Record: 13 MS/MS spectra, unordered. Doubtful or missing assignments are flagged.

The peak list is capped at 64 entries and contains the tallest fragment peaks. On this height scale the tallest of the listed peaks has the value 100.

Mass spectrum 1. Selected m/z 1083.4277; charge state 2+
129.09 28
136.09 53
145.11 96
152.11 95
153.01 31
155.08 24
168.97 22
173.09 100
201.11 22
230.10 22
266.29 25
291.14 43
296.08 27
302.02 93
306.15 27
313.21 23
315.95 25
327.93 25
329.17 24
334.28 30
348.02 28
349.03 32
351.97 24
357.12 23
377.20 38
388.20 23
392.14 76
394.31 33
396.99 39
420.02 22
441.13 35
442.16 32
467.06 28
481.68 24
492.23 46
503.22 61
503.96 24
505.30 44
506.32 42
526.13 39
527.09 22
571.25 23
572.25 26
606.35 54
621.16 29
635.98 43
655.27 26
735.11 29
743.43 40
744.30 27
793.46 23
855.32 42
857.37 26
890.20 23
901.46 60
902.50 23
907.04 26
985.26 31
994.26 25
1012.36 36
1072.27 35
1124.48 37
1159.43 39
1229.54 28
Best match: TAELS(ph)T(ph)DEEEGTHTLTGSK, strong / TAELS(ph)TDEEEGT(ph)HTLTGSK, very weak
Ions assigned for the leading candidate: {"173.09": "b(2)", "145.11": "a(2)", "302.02": "b(3)", "392.14": "y(4)", "901.46": "y(9)", "606.35": "y(6)", "505.30": "y(5)", "291.14": "y(3)", "743.43": "y(7)", "1159.43": "y(11)", "129.09": "y(1)-H2O", "155.08": "b(2)-H2O", "571.25": "y(11)-H2O^2+", "902.50": "y(9) isotope"}

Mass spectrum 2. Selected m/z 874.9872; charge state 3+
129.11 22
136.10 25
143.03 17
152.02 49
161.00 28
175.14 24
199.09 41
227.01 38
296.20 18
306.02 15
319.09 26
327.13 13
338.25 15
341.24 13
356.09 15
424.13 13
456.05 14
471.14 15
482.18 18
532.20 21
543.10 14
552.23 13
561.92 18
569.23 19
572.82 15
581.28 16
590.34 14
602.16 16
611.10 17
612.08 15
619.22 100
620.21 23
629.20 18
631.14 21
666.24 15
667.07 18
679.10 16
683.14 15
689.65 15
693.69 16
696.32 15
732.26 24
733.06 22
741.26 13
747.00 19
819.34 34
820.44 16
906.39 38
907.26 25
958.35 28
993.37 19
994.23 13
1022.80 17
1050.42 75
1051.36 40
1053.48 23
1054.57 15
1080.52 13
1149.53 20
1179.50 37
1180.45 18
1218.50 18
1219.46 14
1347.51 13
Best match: ST(ph)PES(ph)GES(ph)DKESVGSSSLGNEGSR, very weak / ST(ph)PESGES(ph)DKES(ph)VGSSSLGNEGSR, very weak / ST(ph)PES(ph)GESDKES(ph)VGSSSLGNEGSR, very weak / S(ph)TPES(ph)GES(ph)DKESVGSSSLGNEGSR, very weak
Ions assigned for the leading candidate: {"619.22": "y(6)", "1050.42": "y(11)", "1051.36": "y(11) isotope", "906.39": "y(9)", "819.34": "y(8)", "319.09": "y(3)", "907.26": "y(9) isotope", "175.14": "y(1)", "732.26": "y(7)", "620.21": "y(6) isotope", "1149.53": "y(12)", "993.37": "y(10)", "1218.50": "y(13)-H2O", "602.16": "y(6)-NH3", "820.44": "y(8) isotope", "683.14": "y(14)^2+", "1219.46": "y(13)-H2O isotope", "1080.52": "y(21)-H3PO4^2+", "994.23": "y(10) isotope"}

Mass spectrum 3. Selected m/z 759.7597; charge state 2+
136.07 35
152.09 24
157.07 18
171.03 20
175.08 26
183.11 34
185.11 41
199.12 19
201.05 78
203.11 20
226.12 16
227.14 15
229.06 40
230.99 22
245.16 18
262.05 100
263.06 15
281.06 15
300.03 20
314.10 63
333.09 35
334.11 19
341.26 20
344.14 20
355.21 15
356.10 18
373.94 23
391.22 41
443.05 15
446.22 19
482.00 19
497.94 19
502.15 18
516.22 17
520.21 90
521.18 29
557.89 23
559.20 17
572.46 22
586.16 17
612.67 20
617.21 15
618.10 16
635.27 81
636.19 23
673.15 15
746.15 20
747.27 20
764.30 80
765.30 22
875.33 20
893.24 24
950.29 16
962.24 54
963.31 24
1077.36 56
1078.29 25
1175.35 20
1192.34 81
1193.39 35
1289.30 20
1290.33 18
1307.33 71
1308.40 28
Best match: LDDDS(ph)EEDEESR, very strong
Ions assigned: {"262.05": "y(2)", "520.21": "y(4)", "1192.34": "y(10)-H3PO4", "635.27": "y(5)", "764.30": "y(6)", "201.05": "a(2)", "1307.33": "y(11)-H3PO4", "1077.36": "y(9)-H3PO4", "962.24": "y(8)-H3PO4", "391.22": "y(3)", "229.06": "b(2)", "1193.39": "y(10)-H3PO4 isotope", "521.18": "y(4) isotope", "1308.40": "y(11)-H3PO4 isotope", "175.08": "y(1)", "1078.29": "y(9)-H3PO4 isotope", "893.24": "y(7)", "963.31": "y(8)-H3PO4 isotope", "636.19": "y(5) isotope", "765.30": "y(6) isotope", "344.14": "b(3)", "747.27": "y(6)-NH3", "875.33": "y(7)-H2O", "1175.35": "y(9)", "1290.33": "y(10)", "157.07": "y(1)-H2O", "245.16": "y(2)-NH3", "617.21": "y(5)-H2O"}

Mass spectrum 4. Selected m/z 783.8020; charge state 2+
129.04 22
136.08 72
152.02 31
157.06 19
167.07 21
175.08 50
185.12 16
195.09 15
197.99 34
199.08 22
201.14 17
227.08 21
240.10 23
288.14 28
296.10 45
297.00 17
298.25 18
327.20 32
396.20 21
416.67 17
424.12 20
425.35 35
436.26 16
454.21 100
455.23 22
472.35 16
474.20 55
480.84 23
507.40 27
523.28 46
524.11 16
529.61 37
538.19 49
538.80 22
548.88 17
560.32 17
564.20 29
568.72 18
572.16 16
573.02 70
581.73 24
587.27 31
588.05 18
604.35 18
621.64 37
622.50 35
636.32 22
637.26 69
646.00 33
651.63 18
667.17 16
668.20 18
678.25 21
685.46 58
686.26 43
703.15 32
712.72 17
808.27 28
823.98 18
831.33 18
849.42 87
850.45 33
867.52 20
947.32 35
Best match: GAS(ph)PEPT(ph)KS(ph)PSLR, moderate / GAS(ph)PEPTKS(ph)PS(ph)LR, very weak
Ions assigned for the leading candidate: {"175.08": "y(1)", "523.28": "y(8)^2+", "296.10": "b(3)", "197.99": "b(3)-H3PO4", "288.14": "y(2)", "636.32": "y(10)^2+", "129.04": "b(2)", "424.12": "b(5)-H3PO4", "157.06": "y(1)-H2O", "472.35": "y(4)"}

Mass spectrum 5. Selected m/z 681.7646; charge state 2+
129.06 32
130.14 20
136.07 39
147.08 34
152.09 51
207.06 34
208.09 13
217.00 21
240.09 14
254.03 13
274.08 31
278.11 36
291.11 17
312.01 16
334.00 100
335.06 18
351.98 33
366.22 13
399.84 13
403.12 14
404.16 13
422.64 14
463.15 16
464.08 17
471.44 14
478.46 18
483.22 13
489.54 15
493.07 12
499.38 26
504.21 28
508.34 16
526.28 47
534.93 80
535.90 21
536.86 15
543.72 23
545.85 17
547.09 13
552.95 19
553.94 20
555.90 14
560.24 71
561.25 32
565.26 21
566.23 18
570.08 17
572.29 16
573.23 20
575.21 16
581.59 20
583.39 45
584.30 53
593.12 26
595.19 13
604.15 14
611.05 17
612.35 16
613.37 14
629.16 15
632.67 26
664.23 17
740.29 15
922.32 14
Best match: FSGESQS(ph)PGDSGK, moderate / FSGES(ph)QSPGDSGK, very weak / FS(ph)GESQSPGDSGK, very weak
Ions assigned for the leading candidate: {"560.24": "y(6)", "147.08": "y(1)", "207.06": "a(2)", "129.06": "y(1)-H2O", "561.25": "y(6) isotope", "274.08": "b(3)-H2O", "217.00": "b(2)-H2O", "291.11": "y(3)", "508.34": "b(5)", "463.15": "y(5)", "629.16": "y(7)-H3PO4", "403.12": "b(4)-H2O"}

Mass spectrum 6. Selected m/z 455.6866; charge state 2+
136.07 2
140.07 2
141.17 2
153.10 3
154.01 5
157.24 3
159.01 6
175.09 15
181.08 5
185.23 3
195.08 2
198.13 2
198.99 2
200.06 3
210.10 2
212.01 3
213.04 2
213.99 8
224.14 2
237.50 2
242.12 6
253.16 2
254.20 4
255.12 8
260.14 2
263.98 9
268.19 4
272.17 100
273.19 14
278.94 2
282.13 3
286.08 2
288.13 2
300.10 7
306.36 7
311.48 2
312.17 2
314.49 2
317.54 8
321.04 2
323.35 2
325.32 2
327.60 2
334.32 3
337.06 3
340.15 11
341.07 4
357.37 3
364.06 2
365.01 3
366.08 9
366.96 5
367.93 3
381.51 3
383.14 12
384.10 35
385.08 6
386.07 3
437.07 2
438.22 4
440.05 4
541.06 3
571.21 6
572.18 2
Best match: TGT(ph)PSDPR, strong / T(ph)GTPSDPR, very weak
Ions assigned for the leading candidate: {"272.17": "y(2)", "175.09": "y(1)", "340.15": "b(3)", "255.12": "y(2)-NH3", "159.01": "b(2)", "242.12": "b(3)-H3PO4", "571.21": "y(5)", "437.07": "b(4)", "572.18": "y(5) isotope"}

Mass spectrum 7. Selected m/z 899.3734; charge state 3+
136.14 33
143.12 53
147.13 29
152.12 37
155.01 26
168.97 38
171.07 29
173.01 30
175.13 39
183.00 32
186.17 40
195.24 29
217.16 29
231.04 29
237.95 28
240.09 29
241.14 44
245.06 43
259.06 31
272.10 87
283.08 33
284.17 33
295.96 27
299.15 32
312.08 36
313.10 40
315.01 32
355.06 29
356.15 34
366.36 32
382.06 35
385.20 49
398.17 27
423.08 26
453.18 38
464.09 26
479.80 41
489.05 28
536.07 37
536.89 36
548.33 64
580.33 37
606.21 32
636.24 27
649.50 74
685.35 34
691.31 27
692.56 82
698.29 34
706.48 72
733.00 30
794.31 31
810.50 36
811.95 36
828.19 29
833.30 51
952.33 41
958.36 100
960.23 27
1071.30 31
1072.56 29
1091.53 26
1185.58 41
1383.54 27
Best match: GLQAS(ph)PGQEAPS(ph)ENLGS(ph)FHYLPR as its M+1 isotope, very strong
Ions assigned: {"958.36": "y(8)-H3PO4", "272.10": "y(2)", "548.33": "y(4)", "143.12": "a(2)", "385.20": "y(3)", "1185.58": "y(10)-H3PO4", "175.13": "y(1)", "685.35": "y(5)", "136.14": "immonium Y", "299.15": "b(3)", "171.07": "b(2)", "691.31": "b(7)"}

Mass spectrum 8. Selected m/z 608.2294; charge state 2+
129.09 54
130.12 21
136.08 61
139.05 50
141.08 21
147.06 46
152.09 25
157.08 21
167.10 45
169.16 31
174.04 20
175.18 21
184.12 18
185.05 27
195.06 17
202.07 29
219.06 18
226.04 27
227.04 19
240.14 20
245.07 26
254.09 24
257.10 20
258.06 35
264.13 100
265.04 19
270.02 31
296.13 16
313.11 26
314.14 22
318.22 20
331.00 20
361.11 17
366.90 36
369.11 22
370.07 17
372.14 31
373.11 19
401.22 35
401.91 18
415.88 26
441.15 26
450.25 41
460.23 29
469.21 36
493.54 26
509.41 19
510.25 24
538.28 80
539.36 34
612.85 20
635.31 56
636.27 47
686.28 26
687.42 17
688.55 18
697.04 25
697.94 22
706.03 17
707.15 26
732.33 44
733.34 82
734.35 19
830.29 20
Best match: MSS(ph)PPPS(ph)PQK, very strong
Ions assigned: {"733.34": "y(6)", "538.28": "y(5)-H3PO4", "635.31": "y(6)-H3PO4", "129.09": "y(1)-H2O", "636.27": "y(5)", "147.06": "y(1)", "732.33": "y(7)-H3PO4", "450.25": "y(8)-H3PO4^2+", "372.14": "y(3)", "415.88": "y(7)^2+", "441.15": "y(4)-H3PO4", "830.29": "y(7)", "257.10": "y(2)-H2O", "734.35": "y(6) isotope", "219.06": "b(2)"}

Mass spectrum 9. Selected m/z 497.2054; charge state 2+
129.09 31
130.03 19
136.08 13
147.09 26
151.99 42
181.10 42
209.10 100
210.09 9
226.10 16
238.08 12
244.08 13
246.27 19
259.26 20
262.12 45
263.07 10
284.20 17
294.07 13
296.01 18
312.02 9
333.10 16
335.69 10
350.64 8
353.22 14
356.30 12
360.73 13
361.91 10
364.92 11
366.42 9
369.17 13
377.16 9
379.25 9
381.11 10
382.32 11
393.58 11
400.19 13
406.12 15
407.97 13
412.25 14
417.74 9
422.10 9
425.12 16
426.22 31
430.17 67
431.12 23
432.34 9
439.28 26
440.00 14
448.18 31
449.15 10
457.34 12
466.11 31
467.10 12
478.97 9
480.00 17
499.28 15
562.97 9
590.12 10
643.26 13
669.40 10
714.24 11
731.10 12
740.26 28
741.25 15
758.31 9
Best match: HASTS(ph)PADK, weak / HAST(ph)SPADK, very weak / HAS(ph)TSPADK, very weak
Ions assigned for the leading candidate: {"209.10": "b(2)", "430.17": "y(4)", "262.12": "y(2)", "181.10": "a(2)", "448.18": "p-H3PO4^2+", "129.09": "y(1)-H2O", "466.11": "b(5)-H3PO4", "147.09": "y(1)", "431.12": "y(4) isotope", "296.01": "b(3)", "333.10": "y(3)", "499.28": "y(5)-H3PO4", "244.08": "y(2)-H2O", "467.10": "b(5)-H3PO4 isotope", "714.24": "b(7)-H2O", "758.31": "y(8)-H3PO4"}

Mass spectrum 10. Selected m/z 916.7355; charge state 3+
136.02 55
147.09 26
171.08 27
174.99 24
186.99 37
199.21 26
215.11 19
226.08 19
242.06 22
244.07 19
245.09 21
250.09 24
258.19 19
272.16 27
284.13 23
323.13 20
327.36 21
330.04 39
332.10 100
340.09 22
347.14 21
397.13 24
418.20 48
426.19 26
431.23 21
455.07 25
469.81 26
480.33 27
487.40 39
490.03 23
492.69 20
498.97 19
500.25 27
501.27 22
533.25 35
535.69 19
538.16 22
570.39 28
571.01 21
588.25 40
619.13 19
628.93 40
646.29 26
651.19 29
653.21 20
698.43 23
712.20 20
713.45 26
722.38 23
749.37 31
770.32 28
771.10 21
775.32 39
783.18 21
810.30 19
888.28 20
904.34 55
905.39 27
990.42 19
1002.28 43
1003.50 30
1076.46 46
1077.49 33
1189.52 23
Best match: VVSHDDS(ph)LS(ph)PSSSTLSTLELDAAEK, weak / VVSHDDSLS(ph)PS(ph)SSTLSTLELDAAEK, very weak / VVSHDDSLS(ph)PSS(ph)STLSTLELDAAEK, very weak / VVSHDDSLS(ph)PSSS(ph)TLSTLELDAAEK, very weak
Ions assigned for the leading candidate: {"418.20": "y(4)", "1076.46": "y(10)", "1002.28": "b(9)-H3PO4", "775.32": "y(7)", "533.25": "y(5)", "1077.49": "y(10) isotope", "171.08": "a(2)", "147.09": "y(1)", "199.21": "b(2)", "646.29": "y(6)", "1189.52": "y(11)", "722.38": "b(7)-H3PO4", "538.16": "b(5)", "347.14": "y(3)", "327.36": "b(6)^2+", "653.21": "b(6)"}

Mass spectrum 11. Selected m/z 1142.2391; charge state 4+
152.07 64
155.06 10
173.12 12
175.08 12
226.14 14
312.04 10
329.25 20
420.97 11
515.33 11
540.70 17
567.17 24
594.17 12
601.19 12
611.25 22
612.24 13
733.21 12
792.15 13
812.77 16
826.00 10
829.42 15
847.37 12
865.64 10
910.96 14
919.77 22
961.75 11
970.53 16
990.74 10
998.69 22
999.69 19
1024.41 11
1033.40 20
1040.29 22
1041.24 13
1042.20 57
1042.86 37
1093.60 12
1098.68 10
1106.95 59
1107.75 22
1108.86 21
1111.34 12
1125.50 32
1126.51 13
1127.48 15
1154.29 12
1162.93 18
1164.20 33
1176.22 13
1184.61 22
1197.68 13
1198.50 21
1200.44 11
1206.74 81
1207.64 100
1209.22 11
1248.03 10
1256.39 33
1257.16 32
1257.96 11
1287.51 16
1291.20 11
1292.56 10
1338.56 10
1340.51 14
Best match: unknown

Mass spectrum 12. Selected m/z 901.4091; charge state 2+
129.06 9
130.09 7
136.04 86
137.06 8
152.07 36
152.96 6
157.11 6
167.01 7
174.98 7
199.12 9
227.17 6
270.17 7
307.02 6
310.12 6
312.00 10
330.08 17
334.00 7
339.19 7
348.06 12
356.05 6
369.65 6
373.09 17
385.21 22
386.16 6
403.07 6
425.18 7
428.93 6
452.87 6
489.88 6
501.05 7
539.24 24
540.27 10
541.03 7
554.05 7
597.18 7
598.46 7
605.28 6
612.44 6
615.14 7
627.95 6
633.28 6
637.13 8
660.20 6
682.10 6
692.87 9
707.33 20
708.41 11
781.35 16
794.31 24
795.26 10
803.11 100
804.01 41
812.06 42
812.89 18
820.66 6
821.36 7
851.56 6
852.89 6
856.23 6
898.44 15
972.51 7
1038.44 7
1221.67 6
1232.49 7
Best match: not identified

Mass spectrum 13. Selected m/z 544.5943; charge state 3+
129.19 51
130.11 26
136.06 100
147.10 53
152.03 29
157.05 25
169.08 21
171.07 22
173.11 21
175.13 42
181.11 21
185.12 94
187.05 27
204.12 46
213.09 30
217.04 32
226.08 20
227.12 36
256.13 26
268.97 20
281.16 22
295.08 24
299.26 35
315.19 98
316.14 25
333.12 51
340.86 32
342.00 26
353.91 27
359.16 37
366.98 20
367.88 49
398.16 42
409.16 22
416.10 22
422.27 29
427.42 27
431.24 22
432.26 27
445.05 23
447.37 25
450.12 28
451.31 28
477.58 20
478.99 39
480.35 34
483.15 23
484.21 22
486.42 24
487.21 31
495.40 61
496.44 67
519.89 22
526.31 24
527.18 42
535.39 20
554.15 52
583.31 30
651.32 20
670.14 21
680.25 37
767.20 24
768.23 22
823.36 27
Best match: SPAPSNPTLSPST(ph)PAK, moderate / SPAPSNPTLSPS(ph)TPAK, very weak
Ions assigned for the leading candidate: {"315.19": "y(3)", "185.12": "b(2)", "147.10": "y(1)", "554.15": "b(6)", "367.88": "b(8)-H2O^2+", "398.16": "y(4)-H3PO4", "680.25": "y(6)", "340.86": "y(6)^2+", "583.31": "y(5)", "256.13": "b(3)", "157.05": "a(2)", "767.20": "y(7)", "651.32": "b(7)"}

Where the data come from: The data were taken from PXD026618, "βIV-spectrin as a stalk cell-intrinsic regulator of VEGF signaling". The sample analysed here came from Mus musculus. Data were collected on Orbitrap Fusion Lumos. Fragment masses are of low resolution, good to about 0.5 m/z.